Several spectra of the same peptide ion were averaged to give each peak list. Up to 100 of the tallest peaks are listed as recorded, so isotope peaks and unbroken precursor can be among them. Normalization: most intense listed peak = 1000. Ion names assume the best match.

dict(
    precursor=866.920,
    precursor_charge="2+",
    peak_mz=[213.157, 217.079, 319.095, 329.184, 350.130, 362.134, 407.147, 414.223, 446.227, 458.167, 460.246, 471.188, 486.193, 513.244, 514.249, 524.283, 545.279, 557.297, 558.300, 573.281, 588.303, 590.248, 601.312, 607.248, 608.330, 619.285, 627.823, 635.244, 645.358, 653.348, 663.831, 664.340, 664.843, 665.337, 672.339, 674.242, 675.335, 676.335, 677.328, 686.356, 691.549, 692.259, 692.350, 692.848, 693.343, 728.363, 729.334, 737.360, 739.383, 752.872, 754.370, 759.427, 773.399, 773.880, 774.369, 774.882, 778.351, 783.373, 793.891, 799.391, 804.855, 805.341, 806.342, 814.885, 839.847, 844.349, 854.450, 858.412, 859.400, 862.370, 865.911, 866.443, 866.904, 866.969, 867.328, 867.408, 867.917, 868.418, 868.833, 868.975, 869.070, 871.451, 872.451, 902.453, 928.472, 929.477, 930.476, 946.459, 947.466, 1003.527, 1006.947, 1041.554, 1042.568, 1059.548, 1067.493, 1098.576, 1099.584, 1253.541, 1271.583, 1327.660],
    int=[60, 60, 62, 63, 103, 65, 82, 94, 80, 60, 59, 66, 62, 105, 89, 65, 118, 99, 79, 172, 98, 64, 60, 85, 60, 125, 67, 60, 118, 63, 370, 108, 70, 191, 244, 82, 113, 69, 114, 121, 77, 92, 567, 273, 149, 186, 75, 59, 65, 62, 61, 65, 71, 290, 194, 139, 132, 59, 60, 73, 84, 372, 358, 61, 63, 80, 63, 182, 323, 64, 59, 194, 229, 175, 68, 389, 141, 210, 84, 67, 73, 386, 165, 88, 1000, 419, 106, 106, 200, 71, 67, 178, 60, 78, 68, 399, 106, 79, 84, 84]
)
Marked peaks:
446.227 → y4
588.303 → y6 +AA
675.335 → y7 +S
871.451 → y9 +PV
928.472 → y10 +G
1041.554 → y11 +L
1098.576 → y12 +G
663.831 → y14++ +PM
692.350 → y15++ +G
773.880 → y16++ +Y
350.130 → b3 +DAY
407.147 → b4 +G
635.244 → b6 +PM
692.259 → b7 +G
805.341 → b8 +L
862.370 → b9 +G
486.193 → b5-H2O
674.242 → b7-H2O
844.349 → b9-H2O
607.248 → a6
858.412 → p-NH3++
866.904 → p++
329.184 → int(VSAA)
664.340 → y14++ M+1
664.843 → y14++ M+2
676.335 → y7 M+1
692.848 → y15++ M+1
693.343 → y15++ M+2
774.369 → y16++ M+1
774.882 → y16++ M+2
806.342 → b8 M+1
867.408 → p++ M+1
867.917 → p++ M+2
868.418 → p++ M+3
872.451 → y9 M+1
929.477 → y10 M+1
930.476 → y10 M+2
1042.568 → y11 M+1
1099.584 → y12 M+1
Sequence: DAYGPMGLGPVSAAEAAR (very high, 99%)
PTMs: none
Molecular formula: C74H117N21O25S
Calculated monoisotopic mass: 1731.8250 Da
Intensity explained: 58%
Stretches of unproven order: D1-A2, P5-M6, P10-V11, E15-R18

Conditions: Sample organism: Zea mays. The method of fragmentation was CID.